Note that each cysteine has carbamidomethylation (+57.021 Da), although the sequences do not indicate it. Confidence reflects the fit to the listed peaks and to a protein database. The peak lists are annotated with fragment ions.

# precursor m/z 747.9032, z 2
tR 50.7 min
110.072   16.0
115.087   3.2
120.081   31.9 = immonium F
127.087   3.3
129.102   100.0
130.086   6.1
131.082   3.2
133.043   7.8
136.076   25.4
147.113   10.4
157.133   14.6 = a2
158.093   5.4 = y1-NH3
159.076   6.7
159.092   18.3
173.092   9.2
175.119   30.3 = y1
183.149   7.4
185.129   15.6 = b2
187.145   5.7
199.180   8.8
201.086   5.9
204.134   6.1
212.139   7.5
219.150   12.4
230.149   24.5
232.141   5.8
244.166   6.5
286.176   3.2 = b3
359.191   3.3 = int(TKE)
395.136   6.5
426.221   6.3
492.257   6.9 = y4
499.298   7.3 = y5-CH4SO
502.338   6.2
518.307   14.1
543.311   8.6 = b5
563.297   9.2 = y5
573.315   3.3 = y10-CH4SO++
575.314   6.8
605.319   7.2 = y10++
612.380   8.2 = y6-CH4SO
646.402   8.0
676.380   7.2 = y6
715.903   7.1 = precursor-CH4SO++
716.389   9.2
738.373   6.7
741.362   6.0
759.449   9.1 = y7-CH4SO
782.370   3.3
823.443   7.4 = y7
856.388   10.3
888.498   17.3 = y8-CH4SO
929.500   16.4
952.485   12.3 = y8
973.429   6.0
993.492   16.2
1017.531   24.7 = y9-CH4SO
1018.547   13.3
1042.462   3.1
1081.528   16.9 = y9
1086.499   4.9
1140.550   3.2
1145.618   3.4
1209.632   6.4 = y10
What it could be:
1. ALTKEEFLAGM[Oxidation]LR	near certain, 99%
Mods: oxidation on M11
Monoisotopic mass: 1493.7912 Da
Precursor error: +0.4 ppm
Backbone bonds with an ion: 9 of 12
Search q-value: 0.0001
Measured neutral mass: 1493.792 Da

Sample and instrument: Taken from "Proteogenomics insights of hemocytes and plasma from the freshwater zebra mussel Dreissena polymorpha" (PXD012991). The biological material was derived from Dreissena polymorpha. Protease for the digest: trypsin. These spectra were measured on Q Exactive.